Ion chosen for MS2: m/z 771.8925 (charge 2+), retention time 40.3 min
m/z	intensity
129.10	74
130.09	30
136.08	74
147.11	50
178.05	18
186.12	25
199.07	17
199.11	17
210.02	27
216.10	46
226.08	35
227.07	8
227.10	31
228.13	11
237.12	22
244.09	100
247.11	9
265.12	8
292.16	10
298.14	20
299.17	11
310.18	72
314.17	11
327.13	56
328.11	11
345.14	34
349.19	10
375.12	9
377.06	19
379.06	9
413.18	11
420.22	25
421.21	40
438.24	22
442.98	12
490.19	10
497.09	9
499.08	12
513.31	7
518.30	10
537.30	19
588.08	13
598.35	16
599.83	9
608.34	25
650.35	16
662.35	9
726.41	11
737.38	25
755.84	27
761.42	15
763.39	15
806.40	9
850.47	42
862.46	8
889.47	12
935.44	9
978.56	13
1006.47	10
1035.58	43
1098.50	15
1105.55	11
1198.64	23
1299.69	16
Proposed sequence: NETYGKLEAVQYK
Assignment confidence: very strong
Modified residues: none; Theoretical neutral mass: 1541.7726 Da; Precursor error: -1.4 ppm; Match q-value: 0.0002; Source protein: Cystatin-A (CSTA, P01040); Measured neutral mass: 1541.770 Da; Termini: one end was not made by the enzyme; Stretches of unproven order: N1-E2
Peak annotations:
129.10	74	y1-18
130.09	30	y1-17
136.08	74	immonium Y
147.11	50	y1
178.05	18	?
186.12	25	int(GK)
199.07	17	?
199.11	17	?
210.02	27	?
216.10	46	a2
226.08	35	b2-18
227.07	8	b2-17
227.10	31	?
228.13	11	int(VQ)
237.12	22	int(TY-28)
244.09	100	b2
247.11	9	int(TY-18)
265.12	8	int(TY)
292.16	10	y2-18
298.14	20	?
299.17	11	int(AVQ)
310.18	72	y2
314.17	11	int(LEA)
327.13	56	b3-18
328.11	11	b3-17
345.14	34	b3
349.19	10	int(YGK)
375.12	9	?
377.06	19	?
379.06	9	?
413.18	11	?
420.22	25	y3-18
421.21	40	y3-17
438.24	22	y3
442.98	12	?
490.19	10	b4-18
497.09	9	?
499.08	12	?
513.31	7	?
518.30	10	y9^2
537.30	19	y4
588.08	13	?
598.35	16	?
599.83	9	y10^2
608.34	25	y5
650.35	16	y11^2
662.35	9	?
726.41	11	?
737.38	25	y6
755.84	27	?
761.42	15	?
763.39	15	?
806.40	9	b7
850.47	42	y7
862.46	8	?
889.47	12	?
935.44	9	b8
978.56	13	y8
1006.47	10	b9
1035.58	43	y9
1098.50	15	?
1105.55	11	b10
1198.64	23	y10
1299.69	16	y11

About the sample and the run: organism=Homo sapiens. Sample conditions: run type: pooled QC. Digestion protease: trypsin. Acquisition details: instrument Q Exactive Plus, fragmentation HCD.